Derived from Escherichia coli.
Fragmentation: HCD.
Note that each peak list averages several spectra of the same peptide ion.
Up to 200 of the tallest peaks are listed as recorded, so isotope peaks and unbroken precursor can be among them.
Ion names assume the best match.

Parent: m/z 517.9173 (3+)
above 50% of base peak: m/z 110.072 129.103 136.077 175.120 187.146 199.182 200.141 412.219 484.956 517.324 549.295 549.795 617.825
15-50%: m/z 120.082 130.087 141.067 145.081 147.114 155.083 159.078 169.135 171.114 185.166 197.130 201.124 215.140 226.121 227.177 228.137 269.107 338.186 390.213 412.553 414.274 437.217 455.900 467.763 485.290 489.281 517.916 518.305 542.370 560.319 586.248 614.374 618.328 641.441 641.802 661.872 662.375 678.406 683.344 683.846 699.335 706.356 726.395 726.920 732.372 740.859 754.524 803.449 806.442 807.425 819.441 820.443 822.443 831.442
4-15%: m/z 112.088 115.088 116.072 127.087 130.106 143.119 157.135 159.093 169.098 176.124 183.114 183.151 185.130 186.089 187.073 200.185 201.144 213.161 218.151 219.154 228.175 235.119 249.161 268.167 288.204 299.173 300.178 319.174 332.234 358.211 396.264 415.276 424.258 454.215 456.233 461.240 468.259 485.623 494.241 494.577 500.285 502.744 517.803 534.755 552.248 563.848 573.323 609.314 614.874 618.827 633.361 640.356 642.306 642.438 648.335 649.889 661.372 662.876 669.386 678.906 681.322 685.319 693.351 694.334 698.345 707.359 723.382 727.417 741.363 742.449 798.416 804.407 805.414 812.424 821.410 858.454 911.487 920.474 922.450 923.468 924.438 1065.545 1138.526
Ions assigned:
mz,ion
175.120,y(1)+ +R
437.217,y(3)+ +FD
552.248,y(4)+ +D
467.763,y(7)++ +IIR
549.295,y(8)++ +Y
617.825,y(9)++ +H
412.219,y(9)+++
683.344,y(10)++ +M
455.900,y(10)+++
740.859,y(11)++ +D
494.241,y(11)+++
187.073,b(2)+ +AD
804.407,y(6)-NH3+
609.314,y(9)-NH3++
159.078,a(2)+
517.916,precursor+++
110.072,Imm-H
112.088,Imm-R-NH3
120.082,Imm-F
136.077,Imm-Y
176.124,y(1)+ isotope
412.553,y(9)+++ isotope
456.233,y(10)+++ isotope
468.259,y(7)++ isotope
494.577,y(11)+++ isotope
549.795,y(8)++ isotope
618.328,y(9)++ isotope
618.827,y(9)++ 2nd isotope
683.846,y(10)++ isotope
741.363,y(11)++ isotope
805.414,y(6)-NH3+ isotope
Best match: ADMHYIIRDFDR
How sure: high, 99%
Formula: C68H102N20O20S; Share of listed intensity explained: 29%; Bonds covered: 8 of 11; Source protein: Peptidase T (pepT, P29745); Location: 273-284